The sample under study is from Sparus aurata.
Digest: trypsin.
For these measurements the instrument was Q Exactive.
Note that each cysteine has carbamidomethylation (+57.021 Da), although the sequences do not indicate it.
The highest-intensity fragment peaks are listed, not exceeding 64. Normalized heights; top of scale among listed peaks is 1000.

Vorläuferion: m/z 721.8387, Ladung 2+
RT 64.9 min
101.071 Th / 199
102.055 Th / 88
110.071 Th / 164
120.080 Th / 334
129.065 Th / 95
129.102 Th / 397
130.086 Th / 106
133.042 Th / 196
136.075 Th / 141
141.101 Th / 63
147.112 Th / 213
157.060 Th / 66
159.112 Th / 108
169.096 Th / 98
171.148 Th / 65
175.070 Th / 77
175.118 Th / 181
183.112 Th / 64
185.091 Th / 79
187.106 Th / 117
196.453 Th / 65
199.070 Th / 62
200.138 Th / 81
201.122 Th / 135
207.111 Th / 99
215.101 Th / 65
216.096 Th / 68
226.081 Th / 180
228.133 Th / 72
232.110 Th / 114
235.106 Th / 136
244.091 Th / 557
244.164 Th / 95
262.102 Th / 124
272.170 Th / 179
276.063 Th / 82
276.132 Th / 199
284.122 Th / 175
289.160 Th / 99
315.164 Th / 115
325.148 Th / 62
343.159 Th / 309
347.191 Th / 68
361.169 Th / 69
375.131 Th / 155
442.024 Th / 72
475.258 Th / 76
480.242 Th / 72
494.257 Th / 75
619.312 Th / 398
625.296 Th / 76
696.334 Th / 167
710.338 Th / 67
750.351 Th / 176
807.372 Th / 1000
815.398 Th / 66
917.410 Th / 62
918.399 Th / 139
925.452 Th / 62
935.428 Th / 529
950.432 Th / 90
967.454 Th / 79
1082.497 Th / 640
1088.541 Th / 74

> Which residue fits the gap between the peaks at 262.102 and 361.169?
They sit 99.067 apart, and that matches valine (V) (residue mass 99.068).

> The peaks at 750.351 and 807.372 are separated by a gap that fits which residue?
The residue mass of glycine (G) is 57.021, which matches the gap of 57.021.

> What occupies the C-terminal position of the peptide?
Arginine [R].

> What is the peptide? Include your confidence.
SSSVFQGMGSSVGGR (very high, 99%)

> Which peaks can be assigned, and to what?
y9 (807.372), y11 (1082.497), b3-H2O (244.091), y10 (935.428), y7 (619.312), imm F (120.080), b4-H2O (343.159), imm Q (101.071), internal-FQ (276.132), y1 (175.118), y8 (750.351), y10-NH3 (918.399), b3 (262.102), internal-SV (187.106), internal-SV-CO (159.112), y3 (289.160), internal-SV-H2O (169.096), b2 (175.070), y5 (475.258), b4 (361.169), b2-H2O (157.060)

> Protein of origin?
Lysine-specific demethylase (KDM3B, A0A671VC46), residues 627 to 641.

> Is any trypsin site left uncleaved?
None were missed.

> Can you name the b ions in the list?
b2, b3 and b4.

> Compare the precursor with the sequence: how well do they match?
theoretical_mz=721.8383; error=+0.6 ppm.